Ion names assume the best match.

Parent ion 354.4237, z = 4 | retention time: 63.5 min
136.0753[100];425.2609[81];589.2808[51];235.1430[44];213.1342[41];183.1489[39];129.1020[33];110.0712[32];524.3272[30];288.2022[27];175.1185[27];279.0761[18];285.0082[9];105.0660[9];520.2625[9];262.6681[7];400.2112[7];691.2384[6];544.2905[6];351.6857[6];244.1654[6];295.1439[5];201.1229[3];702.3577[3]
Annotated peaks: {"175.1185": "y1", "288.2022": "y2", "425.2609": "y3", "213.1342": "y3^2", "524.3272": "y4", "262.6681": "y4^2", "520.2625": "y9^2", "110.0712": "H immonium"}
Ranked matches:
1. SC(+57.02)KGDDDLVHIR - 90%
Elemental formula: C57H95N19O21S
Precursor mass error: -1.0 ppm
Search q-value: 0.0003
From protein: Metallopeptidase (PP_2238, Q88KQ2)
Position in protein: 339-350
Observed mass: 1413.666 Da
Residues the ladder does not order: S1-K3, G4-L8

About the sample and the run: The specimen is from Pseudomonas putida KT2440. Digestion enzyme: trypsin. Measurements were performed with LTQ Orbitrap XL as the instrument.